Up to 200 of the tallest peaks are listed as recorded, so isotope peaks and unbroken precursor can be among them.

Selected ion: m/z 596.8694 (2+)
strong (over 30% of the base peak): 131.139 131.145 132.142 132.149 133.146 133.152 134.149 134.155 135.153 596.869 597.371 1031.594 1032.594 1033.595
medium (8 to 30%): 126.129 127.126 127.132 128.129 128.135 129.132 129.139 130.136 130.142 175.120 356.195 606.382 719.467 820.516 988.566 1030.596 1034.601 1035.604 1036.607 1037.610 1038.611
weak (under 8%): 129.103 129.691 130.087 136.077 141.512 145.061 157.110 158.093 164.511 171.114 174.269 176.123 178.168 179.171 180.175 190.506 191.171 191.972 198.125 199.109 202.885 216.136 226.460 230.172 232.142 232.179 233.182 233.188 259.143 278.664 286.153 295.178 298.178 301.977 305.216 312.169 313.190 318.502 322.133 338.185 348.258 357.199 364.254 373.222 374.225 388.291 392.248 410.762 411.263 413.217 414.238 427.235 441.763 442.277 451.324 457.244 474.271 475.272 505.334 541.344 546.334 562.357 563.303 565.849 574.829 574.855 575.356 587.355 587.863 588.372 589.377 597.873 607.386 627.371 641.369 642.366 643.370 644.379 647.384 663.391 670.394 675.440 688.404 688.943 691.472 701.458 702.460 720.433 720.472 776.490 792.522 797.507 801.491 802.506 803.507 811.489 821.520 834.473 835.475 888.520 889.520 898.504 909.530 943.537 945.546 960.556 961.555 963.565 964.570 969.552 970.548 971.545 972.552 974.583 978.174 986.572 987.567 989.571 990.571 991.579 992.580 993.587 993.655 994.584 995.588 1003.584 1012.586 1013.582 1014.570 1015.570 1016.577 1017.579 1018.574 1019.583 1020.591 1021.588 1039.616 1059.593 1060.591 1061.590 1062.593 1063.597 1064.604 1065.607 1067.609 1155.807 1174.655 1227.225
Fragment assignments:
m/z 175.120: y1 +R
m/z 373.222: y3 +PT
m/z 474.271: y4 +T
m/z 587.355: y5 +L
m/z 688.404: y6 +T
m/z 801.491: y7 +L
m/z 392.248: b1 +(+304.21)-S
m/z 505.334: b2 +L
m/z 606.382: b3 +T
m/z 719.467: b4 +L
m/z 820.516: b5 +T
m/z 157.110: y1-H2O
m/z 158.093: y1-NH3
m/z 259.143: y2-NH3
m/z 356.195: y3-NH3
m/z 457.244: y4-NH3
m/z 670.394: y6-H2O
m/z 588.372: b3-H2O
m/z 701.458: b4-H2O
m/z 802.506: b5-H2O
m/z 364.254: a1
m/z 691.472: a4
m/z 792.522: a5
m/z 596.869: prec(2+)
m/z 305.216: intact tag
m/z 126.129: reporter ion
m/z 127.126: reporter ion
m/z 127.132: reporter ion
m/z 128.129: reporter ion
m/z 128.135: reporter ion
m/z 129.132: reporter ion
m/z 129.139: reporter ion
m/z 130.136: reporter ion
m/z 130.142: reporter ion
m/z 131.139: reporter ion
m/z 131.145: reporter ion
m/z 132.142: reporter ion
m/z 132.149: reporter ion
m/z 133.146: reporter ion
m/z 133.152: reporter ion
m/z 134.149: reporter ion
m/z 134.155: reporter ion
m/z 135.153: reporter ion
m/z 176.123: y1+i
m/z 357.199: y3-NH3+i
m/z 374.225: y3+i
m/z 475.272: y4+i
m/z 589.377: b3-H2O+i
m/z 597.371: prec(2+)+i
m/z 597.873: prec(2+)+2i
m/z 607.386: b3+i
m/z 702.460: b4-H2O+i
m/z 720.472: b4+i
m/z 803.507: b5-H2O+i
m/z 821.520: b5+i
Candidates:
1) (+304.21)-SLTLTPTR: 0.99
Mods: a TMTpro tag on the N-terminus
Elemental formula: C46[13C]7H94N12[15N]2O16
Share of listed intensity explained: 72%
Bonds covered: 6 of 7
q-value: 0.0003
Precursor neutral mass: 1191.724 Da
Order not fixed by the main ion series: P6-T7

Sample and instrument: The sample was obtained from Mus musculus. Recorded for this sample: run type: fraction series; material: hippocampus; fraction: 1. Protein digestion was performed with trypsin. Spectra were acquired by HCD fragmentation; the instrument was Orbitrap Exploris 480.